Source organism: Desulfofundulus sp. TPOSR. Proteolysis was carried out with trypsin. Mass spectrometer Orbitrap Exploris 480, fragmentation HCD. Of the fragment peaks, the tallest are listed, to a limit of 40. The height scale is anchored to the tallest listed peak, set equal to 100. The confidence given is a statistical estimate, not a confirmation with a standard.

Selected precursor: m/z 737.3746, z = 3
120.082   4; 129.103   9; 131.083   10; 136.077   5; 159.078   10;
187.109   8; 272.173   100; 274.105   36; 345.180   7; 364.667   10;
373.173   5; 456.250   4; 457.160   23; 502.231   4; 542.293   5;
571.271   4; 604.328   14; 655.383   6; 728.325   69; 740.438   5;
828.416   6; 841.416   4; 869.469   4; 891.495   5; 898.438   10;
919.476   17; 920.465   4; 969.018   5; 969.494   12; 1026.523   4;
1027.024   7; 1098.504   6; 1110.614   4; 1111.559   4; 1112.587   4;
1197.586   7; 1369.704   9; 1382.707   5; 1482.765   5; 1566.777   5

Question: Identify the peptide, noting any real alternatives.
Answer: SADVGADLVGKVEAGIPEDDPR
How sure: secure

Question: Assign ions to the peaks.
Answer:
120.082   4 [unassigned]; 129.103   9 [unassigned]; 131.083   10 [a2]; 136.077   5 [unassigned]; 159.078   10 [b2];
187.109   8 [unassigned]; 272.173   100 [y2]; 274.105   36 [b3]; 345.180   7 [a4]; 364.667   10 [y6 2+];
373.173   5 [b4]; 456.250   4 [unassigned]; 457.160   23 [int(PEDD)]; 502.231   4 [y4]; 542.293   5 [unassigned];
571.271   4 [unassigned]; 604.328   14 [unassigned]; 655.383   6 [unassigned]; 728.325   69 [y6]; 740.438   5 [unassigned];
828.416   6 [b9]; 841.416   4 [y7]; 869.469   4 [unassigned]; 891.495   5 [unassigned]; 898.438   10 [y8];
919.476   17 [y18 2+]; 920.465   4 [unassigned]; 969.018   5 [y19 2+]; 969.494   12 [unassigned]; 1026.523   4 [y20 2+];
1027.024   7 [y20 2+ isotope]; 1098.504   6 [y10]; 1110.614   4 [unassigned]; 1111.559   4 [unassigned]; 1112.587   4 [b12];
1197.586   7 [y11]; 1369.704   9 [b15]; 1382.707   5 [y13]; 1482.765   5 [b16]; 1566.777   5 [unassigned]

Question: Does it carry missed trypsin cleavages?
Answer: 1; cleavage was missed after K11.

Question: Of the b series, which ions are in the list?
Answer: b2, b3, b4, b9, b12, b15 and b16.